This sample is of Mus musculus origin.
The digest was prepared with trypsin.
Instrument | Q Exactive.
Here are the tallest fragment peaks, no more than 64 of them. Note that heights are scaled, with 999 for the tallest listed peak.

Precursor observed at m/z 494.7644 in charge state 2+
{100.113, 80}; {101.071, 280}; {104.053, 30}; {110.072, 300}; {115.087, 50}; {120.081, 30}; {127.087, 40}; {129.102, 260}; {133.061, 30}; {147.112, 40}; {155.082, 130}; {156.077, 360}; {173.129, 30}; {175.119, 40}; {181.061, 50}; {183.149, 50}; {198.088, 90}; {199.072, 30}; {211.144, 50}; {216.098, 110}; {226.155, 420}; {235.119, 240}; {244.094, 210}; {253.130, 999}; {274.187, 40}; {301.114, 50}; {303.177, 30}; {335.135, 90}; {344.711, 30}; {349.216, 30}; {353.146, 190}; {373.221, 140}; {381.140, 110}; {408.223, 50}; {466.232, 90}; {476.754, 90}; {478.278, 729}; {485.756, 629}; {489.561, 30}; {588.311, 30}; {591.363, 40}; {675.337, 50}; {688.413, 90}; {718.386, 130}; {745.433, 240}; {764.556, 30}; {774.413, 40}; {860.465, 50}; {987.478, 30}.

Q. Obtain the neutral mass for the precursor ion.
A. The calculation (m/z − 1.00728) × 2 returns 987.514 Da.

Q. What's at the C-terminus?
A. H = histidine.

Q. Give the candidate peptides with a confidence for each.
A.
1. QDGPLPKPH | 99%

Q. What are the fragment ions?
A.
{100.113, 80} [?]; {101.071, 280} [a1]; {104.053, 30} [?]; {110.072, 300} [immonium H]; {115.087, 50} [?]; {120.081, 30} [?]; {127.087, 40} [internal-GP-CO]; {129.102, 260} [?]; {133.061, 30} [?]; {147.112, 40} [?]; {155.082, 130} [internal-GP]; {156.077, 360} [y1]; {173.129, 30} [?]; {175.119, 40} [?]; {181.061, 50} [?]; {183.149, 50} [internal-PL-CO]; {198.088, 90} [?]; {199.072, 30} [?]; {211.144, 50} [internal-PL]; {216.098, 110} [a2]; {226.155, 420} [internal-PK]; {235.119, 240} [y2-H2O]; {244.094, 210} [b2]; {253.130, 999} [y2]; {274.187, 40} [?]; {301.114, 50} [b3]; {303.177, 30} [?]; {335.135, 90} [?]; {344.711, 30} [y6 2+]; {349.216, 30} [?]; {353.146, 190} [?]; {373.221, 140} [y7 2+]; {381.140, 110} [b4-NH3]; {408.223, 50} [b8-H2O 2+]; {466.232, 90} [?]; {476.754, 90} [?]; {478.278, 729} [y4]; {485.756, 629} [precursor-H2O 2+]; {489.561, 30} [?]; {588.311, 30} [?]; {591.363, 40} [y5]; {675.337, 50} [?]; {688.413, 90} [y6]; {718.386, 130} [b7-H2O]; {745.433, 240} [y7]; {764.556, 30} [?]; {774.413, 40} [?]; {860.465, 50} [y8]; {987.478, 30} [?].